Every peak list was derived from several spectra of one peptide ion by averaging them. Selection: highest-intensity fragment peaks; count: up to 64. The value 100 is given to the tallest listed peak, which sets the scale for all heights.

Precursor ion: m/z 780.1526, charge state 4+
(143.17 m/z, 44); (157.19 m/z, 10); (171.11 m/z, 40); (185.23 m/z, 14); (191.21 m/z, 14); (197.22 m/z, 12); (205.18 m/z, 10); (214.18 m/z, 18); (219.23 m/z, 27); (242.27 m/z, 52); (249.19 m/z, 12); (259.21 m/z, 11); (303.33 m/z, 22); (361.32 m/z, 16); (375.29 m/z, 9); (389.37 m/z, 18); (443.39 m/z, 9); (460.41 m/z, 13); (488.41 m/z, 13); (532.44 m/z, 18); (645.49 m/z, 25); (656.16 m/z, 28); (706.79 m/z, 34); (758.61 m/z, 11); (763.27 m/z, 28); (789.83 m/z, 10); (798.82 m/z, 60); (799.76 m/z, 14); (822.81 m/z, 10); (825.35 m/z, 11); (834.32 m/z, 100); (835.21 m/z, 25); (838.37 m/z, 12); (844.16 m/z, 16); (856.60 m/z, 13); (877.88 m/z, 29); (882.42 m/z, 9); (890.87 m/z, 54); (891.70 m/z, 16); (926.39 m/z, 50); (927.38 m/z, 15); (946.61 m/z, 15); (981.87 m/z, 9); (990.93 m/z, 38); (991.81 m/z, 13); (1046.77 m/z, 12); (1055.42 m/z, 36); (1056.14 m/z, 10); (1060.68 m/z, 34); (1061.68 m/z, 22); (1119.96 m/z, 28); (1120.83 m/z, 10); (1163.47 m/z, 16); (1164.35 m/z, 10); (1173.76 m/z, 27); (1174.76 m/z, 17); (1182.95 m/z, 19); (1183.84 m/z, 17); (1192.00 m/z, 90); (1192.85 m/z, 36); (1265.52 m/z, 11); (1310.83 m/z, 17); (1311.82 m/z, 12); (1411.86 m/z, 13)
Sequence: GLAFVTM(ox)GSEEEALAALTHLNSTILNDRK (99%)
PTMs: oxidation on M7
Chemical formula: C134H221N37O46S
Calculated mass: 3116.5812 Da
Peak annotations:
m/z 303.33: y2
m/z 532.44: y4
m/z 645.49: y5
m/z 758.61: y6
m/z 946.61: y8
m/z 1060.68: y9
m/z 1173.76: y10
m/z 1310.83: y11
m/z 656.16: y11^2+
m/z 1411.86: y12
m/z 706.79: y12^2+
m/z 763.27: y13^2+
m/z 798.82: y14^2+
m/z 834.32: y15^2+
m/z 890.87: y16^2+
m/z 926.39: y17^2+
m/z 990.93: y18^2+
m/z 1055.42: y19^2+
m/z 1119.96: y20^2+
m/z 1163.47: y21^2+
m/z 1192.00: y22^2+
m/z 1265.52: y23^2+
m/z 844.16: y23^3+
m/z 877.88: y24^3+
m/z 171.11: b2
m/z 242.27: b3
m/z 389.37: b4
m/z 488.41: b5
m/z 143.17: a2
m/z 214.18: a3
m/z 361.32: a4
m/z 460.41: a5
m/z 1061.68: y9 iso1
m/z 1174.76: y10 iso1
m/z 1311.82: y11 iso1

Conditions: Sample organism: Zea mays. The fragmentation method was HCD. The fragment scans are low resolution (about ±0.5 m/z).